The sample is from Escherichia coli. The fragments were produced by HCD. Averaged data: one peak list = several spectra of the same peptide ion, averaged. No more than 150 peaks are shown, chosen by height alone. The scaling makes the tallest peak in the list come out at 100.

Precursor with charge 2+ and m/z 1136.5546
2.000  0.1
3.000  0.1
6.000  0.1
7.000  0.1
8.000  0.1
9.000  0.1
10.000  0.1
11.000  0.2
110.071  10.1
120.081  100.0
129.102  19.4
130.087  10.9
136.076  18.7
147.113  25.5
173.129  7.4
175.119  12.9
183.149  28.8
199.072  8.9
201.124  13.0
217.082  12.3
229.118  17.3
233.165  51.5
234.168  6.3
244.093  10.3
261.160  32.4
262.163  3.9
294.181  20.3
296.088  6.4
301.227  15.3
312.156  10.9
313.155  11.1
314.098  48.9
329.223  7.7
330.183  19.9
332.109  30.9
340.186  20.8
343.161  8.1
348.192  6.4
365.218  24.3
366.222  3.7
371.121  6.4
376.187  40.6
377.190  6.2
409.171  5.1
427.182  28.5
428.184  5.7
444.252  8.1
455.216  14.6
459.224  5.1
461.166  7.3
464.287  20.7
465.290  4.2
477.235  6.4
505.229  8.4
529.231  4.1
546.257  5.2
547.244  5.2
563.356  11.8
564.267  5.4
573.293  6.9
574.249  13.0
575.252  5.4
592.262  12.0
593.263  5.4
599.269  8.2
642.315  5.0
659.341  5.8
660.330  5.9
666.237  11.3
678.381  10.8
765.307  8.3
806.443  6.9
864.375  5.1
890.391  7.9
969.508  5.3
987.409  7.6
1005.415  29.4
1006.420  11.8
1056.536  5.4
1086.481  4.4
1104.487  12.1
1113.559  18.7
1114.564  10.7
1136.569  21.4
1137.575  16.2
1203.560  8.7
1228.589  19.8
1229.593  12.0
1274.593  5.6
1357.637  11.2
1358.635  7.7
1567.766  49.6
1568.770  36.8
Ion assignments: {"120.08": "immonium F", "129.10": "y1-H2O+", "130.09": "y1-NH3+", "136.08": "immonium Y", "147.11": "y1+", "173.13": "internal SL-CO", "199.07": "internal ES-H2O", "201.12": "internal SL", "217.08": "internal ES", "229.12": "internal LD", "233.17": "a2+", "234.17": "a2+ M+1", "244.09": "internal QD", "261.16": "b2+", "262.16": "b2+ M+1", "294.18": "y2+", "314.10": "internal DES-H2O", "332.11": "internal DES", "340.19": "internal PLE", "343.16": "internal QDV", "348.19": "a3+", "365.22": "y3+", "366.22": "y3+ M+1", "376.19": "b3+", "377.19": "b3+ M+1", "455.22": "internal PLEN(+0.98)", "464.29": "y4+", "465.29": "y4+ M+1", "477.24": "a4+", "505.23": "b4+", "563.36": "y5+", "564.27": "a5+", "574.25": "b5-H2O+", "575.25": "b5-H2O+ M+1", "592.26": "b5+", "593.26": "b5+ M+1", "599.27": "internal PLEN(+0.98)GS", "678.38": "y6+", "806.44": "y7+", "969.51": "y8+", "1056.54": "y9+", "1113.56": "y10+", "1114.56": "y10+ M+1", "1136.57": "prec++", "1228.59": "y11+", "1229.59": "y11+ M+1", "1357.64": "y12+", "1358.64": "y12+ M+1", "1567.77": "y14+", "1568.77": "y14+ M+1"}
Sequence: FLDESLPLEN(+0.98)GSYQDVVAFK (confidence 99%)
Modifications: deamidation on N10
Formula: C104H154N22O35
Organism: Escherichia coli
Residues the ladder does not order: F1-L2, P7-L8